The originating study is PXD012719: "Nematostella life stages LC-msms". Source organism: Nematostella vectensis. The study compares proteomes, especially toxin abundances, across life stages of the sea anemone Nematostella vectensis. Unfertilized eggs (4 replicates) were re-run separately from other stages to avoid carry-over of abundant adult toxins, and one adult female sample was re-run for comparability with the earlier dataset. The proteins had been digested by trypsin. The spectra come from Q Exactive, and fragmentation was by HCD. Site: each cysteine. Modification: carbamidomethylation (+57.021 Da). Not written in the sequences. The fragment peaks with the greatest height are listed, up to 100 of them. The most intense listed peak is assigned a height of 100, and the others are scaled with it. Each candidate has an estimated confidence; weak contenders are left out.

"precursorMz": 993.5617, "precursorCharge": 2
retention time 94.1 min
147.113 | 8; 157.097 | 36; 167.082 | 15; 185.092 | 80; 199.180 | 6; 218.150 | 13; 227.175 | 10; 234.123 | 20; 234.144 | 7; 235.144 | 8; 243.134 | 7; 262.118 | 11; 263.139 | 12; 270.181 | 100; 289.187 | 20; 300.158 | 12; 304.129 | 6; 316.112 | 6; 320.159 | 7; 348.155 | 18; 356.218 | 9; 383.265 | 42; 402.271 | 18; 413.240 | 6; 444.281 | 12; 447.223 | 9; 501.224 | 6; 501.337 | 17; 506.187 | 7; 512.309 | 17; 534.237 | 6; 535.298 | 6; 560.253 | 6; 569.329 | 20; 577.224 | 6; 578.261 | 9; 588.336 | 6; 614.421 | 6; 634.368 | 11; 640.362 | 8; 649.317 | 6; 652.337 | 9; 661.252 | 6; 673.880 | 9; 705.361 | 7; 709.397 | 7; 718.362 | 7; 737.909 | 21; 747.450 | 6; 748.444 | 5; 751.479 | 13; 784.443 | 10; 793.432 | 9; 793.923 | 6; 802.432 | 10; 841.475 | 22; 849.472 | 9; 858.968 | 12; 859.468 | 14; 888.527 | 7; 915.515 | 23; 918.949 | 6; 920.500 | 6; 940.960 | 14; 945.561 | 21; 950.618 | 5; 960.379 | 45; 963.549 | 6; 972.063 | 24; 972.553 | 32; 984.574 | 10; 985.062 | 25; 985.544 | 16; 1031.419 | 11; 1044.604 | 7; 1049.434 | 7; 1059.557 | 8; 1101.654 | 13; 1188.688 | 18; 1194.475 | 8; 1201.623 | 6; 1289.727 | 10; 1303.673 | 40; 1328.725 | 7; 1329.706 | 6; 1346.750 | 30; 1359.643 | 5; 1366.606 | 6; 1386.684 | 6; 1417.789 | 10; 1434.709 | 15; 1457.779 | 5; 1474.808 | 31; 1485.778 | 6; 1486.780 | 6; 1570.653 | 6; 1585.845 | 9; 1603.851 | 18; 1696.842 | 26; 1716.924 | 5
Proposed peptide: (+43.01)-ILLEGAGTSGVGHHIVLAAK
Posterior probability: 0.90
Mods: carbamylation on the N-terminus | Mass error: +1.5 ppm | Explained intensity: 48% | Backbone bonds with an ion: 17 of 19 | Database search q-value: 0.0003 | From protein: UspA domain-containing protein (NEMVEDRAFT_v1g242153, A7S1A8) | Measured neutral mass: 1985.109 Da | Order not shown by the fragments: G10-V11, G12-H13
Marked peaks:
b2: 270.181
b3: 383.265
b1: 157.097
y16: 1474.808
y14: 1346.750
y19++: 915.515
y9: 945.561
y16++: 737.909
b5: 569.329
y3: 289.187
y4: 402.271
y17: 1603.851
y12: 1188.688
b4: 512.309
y5: 501.337
y18++ isotope: 859.468
y11: 1101.654
y2: 218.150
y7: 751.479
y18++: 858.968
internal-LL: 227.175
y15: 1417.789
y17++: 802.432
y13: 1289.727
b17++: 849.472
y14++: 673.880
internal-LLE: 356.218
y17-H2O: 1585.845
y17-H2O++: 793.432
y1: 147.113
b6: 640.362
internal-LE: 243.134
y15++: 709.397
internal-LLEG: 413.240
b19++: 920.500
y6: 614.421
b15 isotope: 1486.780
b15: 1485.778
y17-NH3++: 793.923
internal-LL-CO: 199.180
y18: 1716.924
y16-NH3: 1457.779